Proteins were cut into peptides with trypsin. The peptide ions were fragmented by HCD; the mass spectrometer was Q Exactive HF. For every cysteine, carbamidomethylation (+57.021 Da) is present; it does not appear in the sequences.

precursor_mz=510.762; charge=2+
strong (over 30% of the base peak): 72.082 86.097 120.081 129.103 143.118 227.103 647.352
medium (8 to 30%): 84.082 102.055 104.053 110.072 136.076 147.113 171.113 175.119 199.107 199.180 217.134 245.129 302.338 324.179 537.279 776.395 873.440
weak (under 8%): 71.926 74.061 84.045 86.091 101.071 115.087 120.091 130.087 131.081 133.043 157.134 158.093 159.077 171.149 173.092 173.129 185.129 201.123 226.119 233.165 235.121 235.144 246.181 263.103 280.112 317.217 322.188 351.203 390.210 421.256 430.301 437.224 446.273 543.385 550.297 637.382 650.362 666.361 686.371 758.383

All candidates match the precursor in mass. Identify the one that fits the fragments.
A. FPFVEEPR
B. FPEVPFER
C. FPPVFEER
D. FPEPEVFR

Answer: D
The matched b and y ions number 5 for A, 7 for B, 5 for C and 10 for D.

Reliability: very strong, 99%
Peaks accounted for: 72.082 V immonium; 84.045 E-H2O immonium; 102.055 E immonium; 120.081 F immonium; 158.093 y(1)-NH3+; 175.119 y(1)+; 217.134 a(2)+; 245.129 b(2)+; 322.188 y(2)+; 324.179 y(5)++; 421.256 y(3)+; 437.224 y(7)++; 550.297 y(4)+; 647.352 y(5)+; 758.383 y(6)-H2O+; 776.395 y(6)+; 873.440 y(7)+